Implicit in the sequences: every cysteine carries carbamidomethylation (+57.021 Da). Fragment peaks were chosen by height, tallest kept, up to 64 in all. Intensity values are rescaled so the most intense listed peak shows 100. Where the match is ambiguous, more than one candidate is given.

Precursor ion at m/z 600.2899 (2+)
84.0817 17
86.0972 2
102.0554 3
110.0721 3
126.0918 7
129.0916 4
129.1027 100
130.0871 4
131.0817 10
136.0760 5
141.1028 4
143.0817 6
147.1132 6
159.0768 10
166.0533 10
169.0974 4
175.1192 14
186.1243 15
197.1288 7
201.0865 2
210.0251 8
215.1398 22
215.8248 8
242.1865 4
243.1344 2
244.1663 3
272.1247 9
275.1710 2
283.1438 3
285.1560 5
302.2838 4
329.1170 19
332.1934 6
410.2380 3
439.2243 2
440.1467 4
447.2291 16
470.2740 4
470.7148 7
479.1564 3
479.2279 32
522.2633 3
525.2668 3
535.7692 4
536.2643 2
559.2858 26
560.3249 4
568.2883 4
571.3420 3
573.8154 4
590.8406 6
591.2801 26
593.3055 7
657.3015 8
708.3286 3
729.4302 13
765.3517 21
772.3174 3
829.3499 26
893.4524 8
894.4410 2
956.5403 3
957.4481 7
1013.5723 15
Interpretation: EIKGDAM[Oxidation]TYR (confidence 99%)
Precursor error: +0.0 ppm
Explained intensity: 40%
Cleavages seen: 5 of 9
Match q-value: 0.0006
Protein match: Uncharacterized protein (Esi_0076_0027, D8LSP3)
Location: 174-183
Stretches of unproven order: G4-D5, A6-Y9
Explained peaks: [(479.2279, "y8(2+)"), (829.3499, "y7"), (591.2801, "precursor-H2O(2+)"), (215.1398, "a2"), (765.3517, "y7-CH4SO"), (84.0817, "immonium K-NH3"), (447.2291, "y8-CH4SO(2+)"), (175.1192, "y1"), (893.4524, "y8-CH4SO"), (657.3015, "y5"), (957.4481, "y8"), (470.7148, "y8-NH3(2+)"), (593.3055, "y5-CH4SO"), (136.0760, "immonium Y"), (568.2883, "precursor-CH4SO(2+)"), (535.7692, "y9(2+)"), (525.2668, "b5-H2O"), (102.0554, "a1"), (708.3286, "y6-CH4SO"), (410.2380, "b4-H2O"), (86.0972, "immonium L/I"), (243.1344, "b2")]

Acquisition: Biological source: Ectocarpus siliculosus. Conditions of this sample: strain: Ec32; material: histones from isolated nuclei; extract: acid-extracted histones, SDS-PAGE gel band, protease digest. Cleavage enzyme: trypsin. Mass spectrometer Q Exactive HF-X, fragmentation HCD.